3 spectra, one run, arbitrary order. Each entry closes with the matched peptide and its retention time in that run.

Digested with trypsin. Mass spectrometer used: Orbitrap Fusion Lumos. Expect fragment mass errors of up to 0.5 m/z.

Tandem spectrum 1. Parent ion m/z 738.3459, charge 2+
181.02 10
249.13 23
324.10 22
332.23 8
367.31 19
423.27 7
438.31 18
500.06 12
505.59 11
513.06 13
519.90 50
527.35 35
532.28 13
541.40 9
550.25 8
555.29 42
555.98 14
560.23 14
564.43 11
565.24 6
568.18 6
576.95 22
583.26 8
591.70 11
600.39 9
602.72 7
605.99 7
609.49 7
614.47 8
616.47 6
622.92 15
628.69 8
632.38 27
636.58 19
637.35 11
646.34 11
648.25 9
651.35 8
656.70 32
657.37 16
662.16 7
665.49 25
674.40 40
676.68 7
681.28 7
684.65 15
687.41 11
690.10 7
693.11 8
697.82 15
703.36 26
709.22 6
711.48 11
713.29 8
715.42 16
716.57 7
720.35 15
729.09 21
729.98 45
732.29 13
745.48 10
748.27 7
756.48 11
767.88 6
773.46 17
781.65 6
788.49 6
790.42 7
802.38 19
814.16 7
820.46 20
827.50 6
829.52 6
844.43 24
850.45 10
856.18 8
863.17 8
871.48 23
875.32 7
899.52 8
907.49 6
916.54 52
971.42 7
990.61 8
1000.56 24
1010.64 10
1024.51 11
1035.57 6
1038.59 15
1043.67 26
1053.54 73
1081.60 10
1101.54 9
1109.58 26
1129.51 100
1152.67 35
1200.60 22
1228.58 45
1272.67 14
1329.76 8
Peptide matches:
1) YC[Carbamidomethyl]VHNVAH[Carbamidomethyl]AYGK (confidence 90%)
Explained peaks:
* 367.31 = y3
* 438.31 = y4
* 632.38 = y5
* 703.36 = y6
* 802.38 = y7
* 916.54 = y8
* 1053.54 = y9
* 527.35 = y9(2+)
* 1152.67 = y10
* 576.95 = y10(2+)
* 324.10 = b2
* 423.27 = b3
* 560.23 = b4
* 674.40 = b5
* 773.46 = b6
* 844.43 = b7
* 1038.59 = b8
* 519.90 = b8(2+)
* 1109.58 = b9
* 555.29 = b9(2+)
* 1272.67 = b10
* 1329.76 = b11
* 665.49 = b11(2+)
* 899.52 = y8-NH3
* 1035.57 = y9-H2O
* 827.50 = b7-NH3
* 532.28 = a4
* 646.34 = a5
* 1081.60 = a9
Eluted at 22.4 min

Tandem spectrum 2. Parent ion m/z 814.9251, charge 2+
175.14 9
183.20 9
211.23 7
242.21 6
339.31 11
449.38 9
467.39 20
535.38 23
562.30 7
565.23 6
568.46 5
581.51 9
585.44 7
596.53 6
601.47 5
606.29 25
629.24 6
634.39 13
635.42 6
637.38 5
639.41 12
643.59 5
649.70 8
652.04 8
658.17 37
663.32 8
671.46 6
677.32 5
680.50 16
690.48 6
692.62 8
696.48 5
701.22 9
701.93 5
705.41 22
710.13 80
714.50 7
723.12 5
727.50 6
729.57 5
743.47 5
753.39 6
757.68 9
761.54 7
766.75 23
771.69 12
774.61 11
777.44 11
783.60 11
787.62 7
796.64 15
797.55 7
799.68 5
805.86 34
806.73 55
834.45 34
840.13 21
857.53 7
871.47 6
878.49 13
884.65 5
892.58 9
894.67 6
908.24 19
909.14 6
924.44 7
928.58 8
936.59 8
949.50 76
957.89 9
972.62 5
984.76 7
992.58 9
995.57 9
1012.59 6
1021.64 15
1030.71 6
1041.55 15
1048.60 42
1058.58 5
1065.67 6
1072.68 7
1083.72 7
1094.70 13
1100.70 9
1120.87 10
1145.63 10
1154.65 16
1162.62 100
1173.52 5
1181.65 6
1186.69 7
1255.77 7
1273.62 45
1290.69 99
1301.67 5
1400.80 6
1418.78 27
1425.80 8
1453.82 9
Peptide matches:
1) PLKQNVDEAVSLC[Carbamidomethyl]R (confidence 99%)
Explained peaks:
* 175.14 = y1
* 535.38 = y4
* 634.39 = y5
* 705.41 = y6
* 834.45 = y7
* 949.50 = y8
* 1048.60 = y9
* 1162.62 = y10
* 1290.69 = y11
* 1418.78 = y12
* 710.13 = y12(2+)
* 766.75 = y13(2+)
* 211.23 = b2
* 339.31 = b3
* 467.39 = b4
* 581.51 = b5
* 680.50 = b6
* 924.44 = b8
* 995.57 = b9
* 1094.70 = b10
* 1181.65 = b11
* 1145.63 = y10-NH3
* 1273.62 = y11-NH3
* 1400.80 = y12-H2O
* 449.38 = b4-H2O
* 663.32 = b6-NH3
* 777.44 = b7-H2O
* 183.20 = a2
* 805.86 = parent-H2O(2+)
* 635.42 = y5+i
Eluted at 29.3 min

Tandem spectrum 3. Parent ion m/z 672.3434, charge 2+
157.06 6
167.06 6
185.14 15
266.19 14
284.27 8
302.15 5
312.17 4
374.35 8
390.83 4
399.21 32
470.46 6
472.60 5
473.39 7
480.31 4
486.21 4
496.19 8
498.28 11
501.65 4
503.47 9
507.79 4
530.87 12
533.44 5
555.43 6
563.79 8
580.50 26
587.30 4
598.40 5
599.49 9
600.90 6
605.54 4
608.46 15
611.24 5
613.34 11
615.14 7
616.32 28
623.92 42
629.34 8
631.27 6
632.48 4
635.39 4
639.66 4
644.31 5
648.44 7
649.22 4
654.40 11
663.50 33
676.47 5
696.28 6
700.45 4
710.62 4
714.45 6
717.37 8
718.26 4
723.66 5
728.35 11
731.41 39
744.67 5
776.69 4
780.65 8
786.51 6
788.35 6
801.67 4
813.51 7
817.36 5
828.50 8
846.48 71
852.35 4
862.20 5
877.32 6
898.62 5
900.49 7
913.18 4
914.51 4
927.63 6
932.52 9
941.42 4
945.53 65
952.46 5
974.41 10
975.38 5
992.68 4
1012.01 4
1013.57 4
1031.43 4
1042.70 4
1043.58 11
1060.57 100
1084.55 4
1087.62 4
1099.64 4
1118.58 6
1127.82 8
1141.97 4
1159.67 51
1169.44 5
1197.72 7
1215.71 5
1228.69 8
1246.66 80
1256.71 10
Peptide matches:
1) PSVDVDDIERAK (confidence 99%)
Explained peaks:
* 374.35 = y3
* 503.47 = y4
* 616.32 = y5
* 731.41 = y6
* 846.48 = y7
* 945.53 = y8
* 1060.57 = y9
* 530.87 = y9(2+)
* 1159.67 = y10
* 580.50 = y10(2+)
* 1246.66 = y11
* 623.92 = y11(2+)
* 185.14 = b2
* 284.27 = b3
* 399.21 = b4
* 498.28 = b5
* 613.34 = b6
* 728.35 = b7
* 563.79 = b10(2+)
* 1197.72 = b11
* 598.40 = y5-H2O
* 714.45 = y6-NH3
* 828.50 = y7-H2O
* 927.63 = y8-H2O
* 1043.58 = y9-NH3
* 1228.69 = y11-H2O
* 167.06 = b2-H2O
* 266.19 = b3-H2O
* 480.31 = b5-H2O
* 952.46 = b9-H2O
* 157.06 = a2
* 599.49 = b11(2+) or y5-NH3
* 663.50 = parent-H2O(2+)
Eluted at 29.7 min